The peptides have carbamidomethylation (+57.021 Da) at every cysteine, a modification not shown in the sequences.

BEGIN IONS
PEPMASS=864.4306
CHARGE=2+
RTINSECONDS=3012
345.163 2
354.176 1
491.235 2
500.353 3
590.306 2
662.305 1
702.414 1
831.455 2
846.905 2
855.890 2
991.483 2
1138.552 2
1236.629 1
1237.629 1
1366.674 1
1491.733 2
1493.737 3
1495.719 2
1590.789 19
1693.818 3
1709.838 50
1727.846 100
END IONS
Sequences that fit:
- HPQQVFCESDIVIR (very strong)
Modified residues: only the fixed ones | Calculated mass: 1726.8461 Da | Observed mass: 1726.847 Da
Fragment annotation: 500.35 is y4, 702.41 is y6 +SD, 831.46 is y7 +E, 991.48 is y8 +C, 1138.55 is y9 +F, 1237.63 is y10 +V, 1493.74 is y12 +QQ, 1590.79 is y13 +P, 491.24 is b4, 590.31 is b5 +V, 345.16 is b3-H2O, 1727.85 is precursor

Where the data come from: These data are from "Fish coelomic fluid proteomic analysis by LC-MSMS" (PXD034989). Protein cleavage by trypsin. The peptides were measured on timsTOF Pro.